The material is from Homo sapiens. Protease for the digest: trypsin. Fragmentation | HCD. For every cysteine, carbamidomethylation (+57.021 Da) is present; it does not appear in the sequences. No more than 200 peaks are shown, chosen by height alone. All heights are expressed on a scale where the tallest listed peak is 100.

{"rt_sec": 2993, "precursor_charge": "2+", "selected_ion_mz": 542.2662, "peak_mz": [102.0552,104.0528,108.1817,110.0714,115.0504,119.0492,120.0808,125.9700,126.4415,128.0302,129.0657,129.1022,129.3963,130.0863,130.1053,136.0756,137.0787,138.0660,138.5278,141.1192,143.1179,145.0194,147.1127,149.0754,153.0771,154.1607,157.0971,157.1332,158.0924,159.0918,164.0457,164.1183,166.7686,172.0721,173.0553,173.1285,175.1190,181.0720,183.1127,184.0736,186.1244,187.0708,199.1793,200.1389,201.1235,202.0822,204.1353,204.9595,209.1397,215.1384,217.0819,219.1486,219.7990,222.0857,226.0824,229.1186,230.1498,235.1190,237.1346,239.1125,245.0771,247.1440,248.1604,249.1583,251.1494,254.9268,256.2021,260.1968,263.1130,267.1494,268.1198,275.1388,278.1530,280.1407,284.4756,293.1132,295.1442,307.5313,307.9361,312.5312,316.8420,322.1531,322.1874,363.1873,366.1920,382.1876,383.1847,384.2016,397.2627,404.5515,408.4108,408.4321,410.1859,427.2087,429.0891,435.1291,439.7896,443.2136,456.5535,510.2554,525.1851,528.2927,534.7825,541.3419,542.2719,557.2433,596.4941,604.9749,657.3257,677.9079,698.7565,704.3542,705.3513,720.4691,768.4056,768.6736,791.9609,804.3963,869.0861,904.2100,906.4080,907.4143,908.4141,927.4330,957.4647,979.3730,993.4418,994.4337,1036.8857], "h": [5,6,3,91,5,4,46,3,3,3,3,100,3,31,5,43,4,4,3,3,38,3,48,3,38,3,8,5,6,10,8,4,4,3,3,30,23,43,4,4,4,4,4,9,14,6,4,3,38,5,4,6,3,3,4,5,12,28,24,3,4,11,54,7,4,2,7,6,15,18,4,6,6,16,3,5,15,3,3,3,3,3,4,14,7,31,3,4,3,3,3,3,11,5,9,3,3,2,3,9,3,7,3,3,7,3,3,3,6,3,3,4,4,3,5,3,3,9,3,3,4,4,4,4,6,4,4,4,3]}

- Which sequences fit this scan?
  1. [Carbamyl]-HVFFFDTK	confident, 99%

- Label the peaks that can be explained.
  110.0714  H immonium
120.0808  F immonium
129.1022  y1-H2O+
130.0863  y1-NH3+
130.1053  y1-H2O+ M+1
147.1127  y1+
153.0771  a1+
181.0720  b1+
230.1498  y2-H2O+
248.1604  y2+
280.1407  b2+
363.1873  y3+
427.2087  b3+
510.2554  y4+
557.2433  int FFFD
657.3257  y5+
804.3963  y6+